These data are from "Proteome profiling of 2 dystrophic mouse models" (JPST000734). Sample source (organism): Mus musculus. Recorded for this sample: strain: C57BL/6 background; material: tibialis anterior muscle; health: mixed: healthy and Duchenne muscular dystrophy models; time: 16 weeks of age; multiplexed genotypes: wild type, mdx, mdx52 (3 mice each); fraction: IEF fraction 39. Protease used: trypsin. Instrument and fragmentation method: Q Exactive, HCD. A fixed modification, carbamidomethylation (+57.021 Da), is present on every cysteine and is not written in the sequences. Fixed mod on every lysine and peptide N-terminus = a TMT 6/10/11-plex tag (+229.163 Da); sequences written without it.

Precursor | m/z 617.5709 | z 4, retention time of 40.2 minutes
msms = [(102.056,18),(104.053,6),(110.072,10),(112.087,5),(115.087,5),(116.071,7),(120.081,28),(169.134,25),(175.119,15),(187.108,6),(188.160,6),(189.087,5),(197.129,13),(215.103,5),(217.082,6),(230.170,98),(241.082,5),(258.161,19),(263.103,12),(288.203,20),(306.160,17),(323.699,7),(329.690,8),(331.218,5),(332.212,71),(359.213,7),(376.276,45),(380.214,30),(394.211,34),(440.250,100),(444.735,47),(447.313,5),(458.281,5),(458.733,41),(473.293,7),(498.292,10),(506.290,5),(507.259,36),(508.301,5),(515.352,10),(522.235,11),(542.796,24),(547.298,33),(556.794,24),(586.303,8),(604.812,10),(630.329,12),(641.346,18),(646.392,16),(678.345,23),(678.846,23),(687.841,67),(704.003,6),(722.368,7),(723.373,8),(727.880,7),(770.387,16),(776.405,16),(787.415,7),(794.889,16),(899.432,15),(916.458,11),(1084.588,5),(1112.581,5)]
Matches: {"ERE(+14.02)EEPVFDVDSEMRK": "85%"}
Mods: methylation on E3
Error: +3.2 ppm
Protein: Titin (Ttn, A2ASS6)
Position in protein: 27968-27983
Protein's organism: Mus musculus
Precursor neutral mass: 2466.254 Da
Order not shown by the fragments: V10-D11, S12-E13, M14-R15
Fragment ions: 102.056 is imm(E), 104.053 is imm(M), 112.087 is imm(R-17), 120.081 is imm(F), 169.134 is int PV-28, 187.108 is int DV-28, 189.087 is int SE-28, 197.129 is int PV, 215.103 is int DV, 217.082 is int SE, 230.170 is cleaved tag, 258.161 is b2^2+, 263.103 is int FD, 323.699 is y3-17^2+, 329.690 is b3^2+, 331.218 is a1, 332.212 is y3^2+, 359.213 is b1, 376.276 is y1, 394.211 is b4^2+, 440.250 is y5^2+, 458.733 is b5^2+, 498.292 is b2-17, 507.259 is b6^2+, 515.352 is y2-17, 547.298 is y7^2+, 556.794 is b7^2+, 604.812 is y8^2+, 630.329 is b8^2+, 641.346 is b3-17, 646.392 is y3-17, 678.345 is y9^2+, 678.846 is y9^2+ isotope, 687.841 is b9^2+, 727.880 is y10^2+, 770.387 is b4-17, 776.405 is y11^2+, 787.415 is b4, 794.889 is b11^2+, 899.432 is b5-17, 916.458 is b5, 1084.588 is a7, 1112.581 is b7